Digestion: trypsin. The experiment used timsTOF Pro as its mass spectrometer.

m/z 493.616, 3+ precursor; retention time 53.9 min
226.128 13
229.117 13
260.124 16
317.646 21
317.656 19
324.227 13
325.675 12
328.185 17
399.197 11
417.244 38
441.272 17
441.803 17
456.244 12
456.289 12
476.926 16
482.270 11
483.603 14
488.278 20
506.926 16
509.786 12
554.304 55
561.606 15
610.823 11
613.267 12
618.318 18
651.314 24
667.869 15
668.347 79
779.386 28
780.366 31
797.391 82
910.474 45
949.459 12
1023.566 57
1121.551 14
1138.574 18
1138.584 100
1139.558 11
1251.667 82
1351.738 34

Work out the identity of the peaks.
y3 (417.24), y4 (554.30), y5 (668.35), y6 (797.39), y6(2+) (399.20), y7 (910.47), y8 (1023.57), y9 (1138.58), y10 (1251.67), y5-NH3 (651.31), y5-H2O(2+) (325.68), y6-H2O (779.39), y6-NH3 (780.37), y9-NH3 (1121.55), b3-NH3 (324.23), internal LD (229.12), internal VLD (328.19), internal VLDL (441.27)

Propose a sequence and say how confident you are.
1) KVLDLLENHEIR (near certain)

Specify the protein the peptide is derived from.
Threonine--tRNA ligase (thrS, A5FP01), residues 562 to 573.

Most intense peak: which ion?
That peak, m/z 1138.584, is y9: the last 9 residues (DLLENHEIR), charge 1+.

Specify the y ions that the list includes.
y3, y4, y5, y6, y7, y8, y9 and y10.